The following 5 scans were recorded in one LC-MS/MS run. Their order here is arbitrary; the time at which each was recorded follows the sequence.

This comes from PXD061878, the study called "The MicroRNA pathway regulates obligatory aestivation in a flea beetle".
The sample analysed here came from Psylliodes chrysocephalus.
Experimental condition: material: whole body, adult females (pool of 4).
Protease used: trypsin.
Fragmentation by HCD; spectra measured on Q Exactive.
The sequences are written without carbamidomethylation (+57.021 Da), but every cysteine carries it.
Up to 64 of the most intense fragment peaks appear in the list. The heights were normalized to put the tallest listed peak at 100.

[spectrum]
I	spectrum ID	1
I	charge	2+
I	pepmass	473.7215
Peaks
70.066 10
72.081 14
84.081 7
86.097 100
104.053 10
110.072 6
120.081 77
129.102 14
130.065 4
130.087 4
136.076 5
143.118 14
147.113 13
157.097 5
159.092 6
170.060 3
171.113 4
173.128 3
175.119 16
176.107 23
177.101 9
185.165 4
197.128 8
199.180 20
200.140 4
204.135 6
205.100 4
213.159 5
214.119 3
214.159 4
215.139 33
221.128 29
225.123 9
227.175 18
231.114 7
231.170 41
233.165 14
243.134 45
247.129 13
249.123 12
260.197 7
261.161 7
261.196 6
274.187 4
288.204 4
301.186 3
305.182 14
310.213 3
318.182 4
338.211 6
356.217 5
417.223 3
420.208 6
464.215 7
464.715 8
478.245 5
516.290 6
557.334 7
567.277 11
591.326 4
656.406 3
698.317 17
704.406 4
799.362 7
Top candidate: FTMFDTGK
Posterior probability: 99%
Peak annotations: [(84.081, "immonium K-NH3"), (104.053, "immonium M"), (120.081, "immonium F"), (129.102, "y1-H2O"), (130.087, "y1-NH3"), (147.113, "y1"), (204.135, "y2"), (221.128, "a2"), (231.114, "b2-H2O"), (249.123, "b2"), (305.182, "y3"), (420.208, "y4"), (464.715, "precursor-H2O++"), (567.277, "y5"), (698.317, "y6"), (799.362, "y7")]
RT (min): 35.1

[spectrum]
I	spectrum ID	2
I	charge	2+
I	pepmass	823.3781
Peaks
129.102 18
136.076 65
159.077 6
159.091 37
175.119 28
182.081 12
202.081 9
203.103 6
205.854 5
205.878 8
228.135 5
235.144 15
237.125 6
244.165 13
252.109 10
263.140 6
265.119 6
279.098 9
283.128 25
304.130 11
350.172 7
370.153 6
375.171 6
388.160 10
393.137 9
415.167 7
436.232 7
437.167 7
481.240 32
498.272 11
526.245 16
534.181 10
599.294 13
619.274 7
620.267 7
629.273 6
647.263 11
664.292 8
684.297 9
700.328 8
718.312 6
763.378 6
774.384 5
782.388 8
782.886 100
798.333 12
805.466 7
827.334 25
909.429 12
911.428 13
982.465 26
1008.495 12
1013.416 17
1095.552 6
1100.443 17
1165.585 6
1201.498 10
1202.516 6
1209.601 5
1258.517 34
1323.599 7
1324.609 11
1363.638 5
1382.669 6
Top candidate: GTYDNLAINHYTTY
Posterior probability: 99%
Peak annotations: [(136.076, "immonium Y"), (159.077, "b2"), (182.081, "y1"), (265.119, "y2-H2O"), (283.128, "y2"), (304.130, "b3-H2O"), (436.232, "internal-AINH"), (437.167, "b4"), (534.181, "b5-NH3"), (647.263, "b6-NH3"), (664.292, "b6"), (684.297, "y5"), (718.312, "b7-NH3"), (798.333, "y6"), (911.428, "y7"), (982.465, "y8"), (1095.552, "y9"), (1209.601, "y10"), (1324.609, "y11"), (1363.638, "b12")]
RT (min): 46.0

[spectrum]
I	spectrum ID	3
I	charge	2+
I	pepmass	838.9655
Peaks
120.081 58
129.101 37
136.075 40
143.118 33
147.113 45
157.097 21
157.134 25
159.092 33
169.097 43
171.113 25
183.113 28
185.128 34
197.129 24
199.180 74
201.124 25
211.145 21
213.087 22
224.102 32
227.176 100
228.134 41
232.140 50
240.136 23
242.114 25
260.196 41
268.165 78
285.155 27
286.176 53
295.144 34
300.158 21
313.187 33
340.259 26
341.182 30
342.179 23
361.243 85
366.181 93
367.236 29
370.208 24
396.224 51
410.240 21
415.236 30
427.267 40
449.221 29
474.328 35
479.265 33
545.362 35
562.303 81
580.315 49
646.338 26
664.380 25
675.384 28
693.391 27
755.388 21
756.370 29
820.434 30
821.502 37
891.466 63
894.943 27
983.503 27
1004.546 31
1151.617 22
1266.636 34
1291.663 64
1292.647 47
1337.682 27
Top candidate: LLLAN(deam)FLAQTEALMK
Posterior probability: 98%
Peak annotations: [(120.081, "immonium F"), (129.101, "y1-H2O"), (147.113, "y1"), (199.180, "a2"), (227.176, "b2"), (300.158, "internal-LAN(deam)"), (313.187, "internal-LAQ"), (340.259, "b3"), (820.434, "y7"), (891.466, "y8"), (1004.546, "y9"), (1151.617, "y10"), (1266.636, "y11"), (1337.682, "y12")]
RT (min): 88.8

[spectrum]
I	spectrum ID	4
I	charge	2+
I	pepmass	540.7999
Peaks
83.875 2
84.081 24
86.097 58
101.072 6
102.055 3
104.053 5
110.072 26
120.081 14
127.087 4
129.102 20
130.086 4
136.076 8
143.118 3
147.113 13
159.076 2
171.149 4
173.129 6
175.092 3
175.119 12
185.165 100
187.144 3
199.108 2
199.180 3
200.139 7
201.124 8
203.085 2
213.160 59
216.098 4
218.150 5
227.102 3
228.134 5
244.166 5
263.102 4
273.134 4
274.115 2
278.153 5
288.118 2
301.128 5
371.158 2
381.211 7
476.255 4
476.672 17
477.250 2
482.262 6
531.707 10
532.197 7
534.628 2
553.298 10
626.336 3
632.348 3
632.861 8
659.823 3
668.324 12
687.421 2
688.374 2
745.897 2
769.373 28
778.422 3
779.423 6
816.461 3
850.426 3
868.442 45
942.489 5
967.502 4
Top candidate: LVVTDATYAK
Posterior probability: 99%
Peak annotations: [(84.081, "immonium K-NH3"), (86.097, "immonium L/I"), (129.102, "y1-H2O"), (130.086, "y1-NH3"), (136.076, "immonium Y"), (147.113, "y1"), (185.165, "a2"), (200.139, "y2-H2O"), (201.124, "y2-NH3"), (213.160, "b2"), (218.150, "y2"), (288.118, "internal-TDA"), (381.211, "y3"), (482.262, "y4"), (553.298, "y5"), (668.324, "y6"), (769.373, "y7"), (850.426, "y8-H2O"), (868.442, "y8"), (967.502, "y9")]
RT (min): 25.0

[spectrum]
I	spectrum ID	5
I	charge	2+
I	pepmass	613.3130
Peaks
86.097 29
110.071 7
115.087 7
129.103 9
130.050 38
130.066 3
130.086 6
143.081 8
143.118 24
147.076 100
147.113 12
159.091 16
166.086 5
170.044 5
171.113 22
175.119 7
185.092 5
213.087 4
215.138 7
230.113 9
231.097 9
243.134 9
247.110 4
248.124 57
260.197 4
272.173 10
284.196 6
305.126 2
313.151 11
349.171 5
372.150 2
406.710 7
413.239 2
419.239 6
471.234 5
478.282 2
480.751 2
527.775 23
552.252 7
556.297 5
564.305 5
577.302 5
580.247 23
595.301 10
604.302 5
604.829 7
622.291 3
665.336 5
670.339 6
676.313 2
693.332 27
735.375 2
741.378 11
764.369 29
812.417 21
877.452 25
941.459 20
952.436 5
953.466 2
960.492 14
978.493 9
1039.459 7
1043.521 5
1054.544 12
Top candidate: AANDAHIALTTQ
Posterior probability: 99%
Peak annotations: [(86.097, "immonium L/I"), (110.071, "immonium H"), (115.087, "a2"), (130.050, "y1-NH3"), (143.081, "b2"), (147.076, "y1"), (215.138, "internal-LT"), (230.113, "y2-H2O"), (231.097, "y2-NH3"), (248.124, "y2"), (349.171, "y3"), (372.150, "b4"), (480.751, "b10-H2O++"), (552.252, "a6"), (580.247, "b6"), (604.302, "precursor-H2O++"), (665.336, "a7"), (693.332, "b7"), (764.369, "b8"), (877.452, "b9"), (960.492, "b10-H2O"), (978.493, "b10")]
RT (min): 24.3